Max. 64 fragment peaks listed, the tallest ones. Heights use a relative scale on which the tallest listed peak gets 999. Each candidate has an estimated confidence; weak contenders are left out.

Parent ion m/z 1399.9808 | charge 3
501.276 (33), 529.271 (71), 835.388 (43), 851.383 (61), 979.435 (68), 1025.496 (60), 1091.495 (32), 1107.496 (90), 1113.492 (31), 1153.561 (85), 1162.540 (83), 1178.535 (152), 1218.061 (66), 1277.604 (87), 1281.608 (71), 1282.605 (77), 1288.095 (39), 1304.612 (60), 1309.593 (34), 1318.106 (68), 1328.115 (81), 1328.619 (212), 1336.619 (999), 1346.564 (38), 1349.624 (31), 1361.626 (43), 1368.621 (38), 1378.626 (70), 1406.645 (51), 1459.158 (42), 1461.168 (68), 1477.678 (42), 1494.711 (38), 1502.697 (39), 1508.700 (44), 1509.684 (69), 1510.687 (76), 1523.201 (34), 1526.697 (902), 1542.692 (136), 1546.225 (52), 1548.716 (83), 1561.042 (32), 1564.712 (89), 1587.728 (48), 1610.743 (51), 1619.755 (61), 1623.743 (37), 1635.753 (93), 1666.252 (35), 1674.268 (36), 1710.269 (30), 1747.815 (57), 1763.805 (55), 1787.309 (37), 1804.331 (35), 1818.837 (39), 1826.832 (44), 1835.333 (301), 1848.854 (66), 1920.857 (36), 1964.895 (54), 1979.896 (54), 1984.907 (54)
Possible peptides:
- DRVSAPPGSSAQQNMPPQMMGGPIQASAEVAQQGTM[Oxidation]WQGR | 98%
Modified residues: oxidation on M36
Formula: C173H277N55O59S4
Monoisotopic mass: 4196.9249 Da
Cleavages seen: 21 of 39
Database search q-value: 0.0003
Ion assignments: 501.28 = a_5, 529.27 = b_5, 851.38 = y_7, 979.44 = y_8, 1025.50 = b_11, 1107.50 = y_9, 1153.56 = b_12, 1178.54 = y_10, 1218.06 = b_24 2+, 1277.60 = y_11, 1281.61 = b_13, 1282.61 = b_13 13C, 1288.10 = y_24 2+, 1304.61 = y_25-CH4SO 2+, 1328.12 = y_25-NH3 2+, 1328.62 = y_25-NH3 2+ 13C, 1336.62 = y_25 2+, 1361.63 = y_39 3+, 1378.63 = b_14-NH3, 1406.65 = y_12, 1459.16 = y_27 2+, 1461.17 = b_29 2+, 1477.68 = y_13, 1508.70 = b_15-H2O, 1509.68 = b_15-NH3, 1510.69 = b_30 2+, 1523.20 = y_28 2+, 1526.70 = b_15, 1546.23 = b_31 2+, 1564.71 = y_14, 1623.74 = b_16, 1635.75 = y_15, 1666.25 = y_31 2+, 1674.27 = b_33 2+, 1763.81 = y_16, 1826.83 = b_36 2+, 1835.33 = y_35 2+, 1848.85 = b_18, 1979.90 = b_19

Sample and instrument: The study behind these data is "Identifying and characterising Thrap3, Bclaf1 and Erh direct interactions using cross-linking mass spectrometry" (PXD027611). Sample source (organism): Mus musculus. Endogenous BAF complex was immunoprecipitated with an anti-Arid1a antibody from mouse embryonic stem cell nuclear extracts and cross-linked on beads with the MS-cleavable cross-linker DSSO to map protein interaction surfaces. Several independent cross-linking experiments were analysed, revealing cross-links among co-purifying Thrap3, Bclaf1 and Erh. Nuclear extract anti-ARID1A IP on Protein G Dynabeads, on-bead DSSO cross-linking, Tris quench, LysC/trypsin digestion, high-pH reversed-phase fractionation (8 fractions), nanoLC C18 Orbitrap Lumos, CID-MS2/MS3 targeted on DSSO mass difference. Experimental condition: strain: mouse embryonic stem cells; material: nuclear extract; treatment: DSSO cross-linking; extract: anti-ARID1A immunoprecipitation, high-pH reversed-phase fractionated. Protease used: trypsin. Note that the data were acquired on Orbitrap Fusion Lumos with CID fragmentation.